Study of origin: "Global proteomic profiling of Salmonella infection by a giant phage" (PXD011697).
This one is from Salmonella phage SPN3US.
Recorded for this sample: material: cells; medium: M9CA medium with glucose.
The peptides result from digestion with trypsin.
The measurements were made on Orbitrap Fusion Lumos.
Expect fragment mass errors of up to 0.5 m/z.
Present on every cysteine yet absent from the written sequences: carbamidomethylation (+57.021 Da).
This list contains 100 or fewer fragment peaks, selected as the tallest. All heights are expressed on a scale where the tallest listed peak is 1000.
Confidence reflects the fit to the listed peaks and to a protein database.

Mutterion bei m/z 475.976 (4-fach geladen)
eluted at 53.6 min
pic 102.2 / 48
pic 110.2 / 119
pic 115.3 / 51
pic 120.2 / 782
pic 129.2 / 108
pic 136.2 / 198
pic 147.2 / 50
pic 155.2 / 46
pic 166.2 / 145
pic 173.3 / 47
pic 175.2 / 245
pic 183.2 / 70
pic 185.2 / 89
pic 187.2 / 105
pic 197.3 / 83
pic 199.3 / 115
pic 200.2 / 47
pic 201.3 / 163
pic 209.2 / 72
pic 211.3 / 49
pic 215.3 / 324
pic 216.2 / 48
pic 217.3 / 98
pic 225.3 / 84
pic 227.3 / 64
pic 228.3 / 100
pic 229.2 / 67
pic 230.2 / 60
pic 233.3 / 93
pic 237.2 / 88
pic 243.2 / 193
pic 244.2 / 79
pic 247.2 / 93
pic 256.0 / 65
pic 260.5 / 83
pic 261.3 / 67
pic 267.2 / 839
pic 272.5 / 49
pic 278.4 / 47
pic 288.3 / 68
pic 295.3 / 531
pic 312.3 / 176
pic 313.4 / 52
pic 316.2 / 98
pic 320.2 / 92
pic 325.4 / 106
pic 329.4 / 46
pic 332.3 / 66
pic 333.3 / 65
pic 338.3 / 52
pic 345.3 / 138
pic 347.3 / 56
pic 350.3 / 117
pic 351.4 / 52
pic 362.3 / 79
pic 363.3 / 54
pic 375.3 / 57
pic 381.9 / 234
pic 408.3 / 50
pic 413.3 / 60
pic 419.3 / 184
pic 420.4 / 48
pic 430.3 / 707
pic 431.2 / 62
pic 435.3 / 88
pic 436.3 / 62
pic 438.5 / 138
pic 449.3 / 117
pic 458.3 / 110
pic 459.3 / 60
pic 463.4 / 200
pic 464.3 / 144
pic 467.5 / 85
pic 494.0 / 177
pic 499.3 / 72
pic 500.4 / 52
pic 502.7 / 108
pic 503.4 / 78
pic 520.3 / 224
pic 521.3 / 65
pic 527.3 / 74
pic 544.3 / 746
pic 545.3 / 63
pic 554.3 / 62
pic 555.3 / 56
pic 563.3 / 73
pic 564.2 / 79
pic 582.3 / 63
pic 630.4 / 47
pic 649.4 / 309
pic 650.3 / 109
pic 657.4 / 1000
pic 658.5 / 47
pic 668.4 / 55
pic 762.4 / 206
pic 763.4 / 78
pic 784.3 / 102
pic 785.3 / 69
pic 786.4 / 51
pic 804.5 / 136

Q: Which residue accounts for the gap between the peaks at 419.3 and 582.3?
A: Difference 163.0, in line with tyrosine (Y) (residue mass 163.1).

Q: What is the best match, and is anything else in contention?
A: VM[Oxidation]GDYSDIEIIEAHHR
Probability: 99%
Next best: -

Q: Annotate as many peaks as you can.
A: {"295.3": "y2-NH3+", "649.4": "y5+", "175.2": "y1+", "381.9": "y6++", "520.3": "y4+", "762.4": "y6+", "136.2": "imm. Y", "419.3": "b4+", "312.3": "y2+", "438.5": "y7++", "110.2": "imm. H", "449.3": "y3+", "650.3": "y5+ isotope", "502.7": "y8++", "325.4": "y5++", "784.3": "b7+", "247.2": "b2+", "225.3": "y3++", "564.2": "b5-H2O+", "763.4": "y6+ isotope", "521.3": "y4+ isotope", "582.3": "b5+", "420.4": "b4+ isotope"}